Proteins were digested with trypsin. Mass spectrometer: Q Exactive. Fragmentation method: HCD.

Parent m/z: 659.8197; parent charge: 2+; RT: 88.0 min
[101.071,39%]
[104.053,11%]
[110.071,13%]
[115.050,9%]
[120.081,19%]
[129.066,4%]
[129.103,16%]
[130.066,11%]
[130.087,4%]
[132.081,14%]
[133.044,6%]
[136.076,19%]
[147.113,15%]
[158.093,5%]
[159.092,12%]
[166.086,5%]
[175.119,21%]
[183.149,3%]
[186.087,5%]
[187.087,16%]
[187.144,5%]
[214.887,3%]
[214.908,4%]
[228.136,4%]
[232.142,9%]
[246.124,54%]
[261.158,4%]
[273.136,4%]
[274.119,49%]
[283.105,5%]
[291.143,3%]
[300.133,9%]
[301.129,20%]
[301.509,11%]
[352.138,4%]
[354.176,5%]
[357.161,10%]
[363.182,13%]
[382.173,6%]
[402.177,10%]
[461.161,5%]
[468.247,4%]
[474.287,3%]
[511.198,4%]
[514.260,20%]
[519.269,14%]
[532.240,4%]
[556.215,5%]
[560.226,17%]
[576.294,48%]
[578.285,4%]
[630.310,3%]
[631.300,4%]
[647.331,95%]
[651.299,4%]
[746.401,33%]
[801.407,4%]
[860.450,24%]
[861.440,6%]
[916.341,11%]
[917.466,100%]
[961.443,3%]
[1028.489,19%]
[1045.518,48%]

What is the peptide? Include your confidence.
* SWQGNVAGGVMGR: 0.99

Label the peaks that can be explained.
| m/z | ion |
|---|---|
| 101.071 | Imm-Q |
| 104.053 | Imm-M |
| 115.050 | GG internal |
| 129.066 | AG internal |
| 158.093 | y1-NH3+ |
| 159.092 | Imm-W |
| 175.119 | y1+ |
| 186.087 | QG internal |
| 228.136 | VAG internal |
| 232.142 | y2+ |
| 246.124 | a2+ |
| 274.119 | b2+ |
| 300.133 | QGN internal |
| 363.182 | y3+ |
| 402.177 | b3+ |
| 519.269 | y5+ |
| 556.215 | b5-NH3+ |
| 576.294 | y6+ |
| 630.310 | y7-NH3+ |
| 647.331 | y7+ |
| 746.401 | y8+ |
| 860.450 | y9+ |
| 917.466 | y10+ |
| 1028.489 | y11-NH3+ |
| 1045.518 | y11+ |

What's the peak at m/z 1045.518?
You are looking at y11+ at m/z 1045.518, which corresponds to the last 11 residues (QGNVAGGVMGR), charge 1+.

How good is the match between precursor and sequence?
m/z (calc) = 659.8197; error = 0.0 ppm.

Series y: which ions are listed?
y1, y2, y3, y5, y6, y7, y8, y9, y10 and y11.

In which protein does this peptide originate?
Scaffold attachment factor B2 (SAFB2, A0A8V1AD39, Gallus gallus), residues 878 to 890.